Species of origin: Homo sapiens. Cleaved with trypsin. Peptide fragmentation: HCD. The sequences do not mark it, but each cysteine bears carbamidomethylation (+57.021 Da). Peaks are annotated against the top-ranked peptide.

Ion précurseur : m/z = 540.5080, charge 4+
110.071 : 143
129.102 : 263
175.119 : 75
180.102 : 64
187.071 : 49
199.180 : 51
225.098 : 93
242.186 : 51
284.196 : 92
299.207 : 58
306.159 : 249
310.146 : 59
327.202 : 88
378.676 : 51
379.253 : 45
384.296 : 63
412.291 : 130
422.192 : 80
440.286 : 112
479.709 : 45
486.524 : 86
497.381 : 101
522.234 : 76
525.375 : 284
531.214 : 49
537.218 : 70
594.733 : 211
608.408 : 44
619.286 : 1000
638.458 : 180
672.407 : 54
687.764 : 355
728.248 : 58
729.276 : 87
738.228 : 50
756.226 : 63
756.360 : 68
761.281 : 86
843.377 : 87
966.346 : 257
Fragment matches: 175.12 y1+; 306.16 y2+; 522.23 y4+; 619.29 y5+; 310.15 y5++; 378.68 y6++; 843.38 y7+; 422.19 y7++; 479.71 y8++; 537.22 y9++; 594.73 y10++; 687.76 y12++; 761.28 y13++; 242.19 b2+; 299.21 b3+; 412.29 b4+; 525.38 b5+; 638.46 b6+; 384.30 a4+; 497.38 a5+; 187.07 int(GE); 225.10 int(SH); 284.20 int(GII); 110.07 imm(H)
Interpretation: LKGIIIM[Oxidation]GEDDDSHPSEMR (0.99)
Molecular formula: C89H147N25O33S2
Theoretical neutral mass: 2158.0035 Da
Precursor error: -0.3 ppm
Matched intensity: 72%
Protein: PITH domain-containing protein 1 (PITHD1, Q9GZP4)
Residues: 88-106
Observed mass: 2158.003 Da
Stretches of unproven order: L1-K2, G8-E9, S16-E17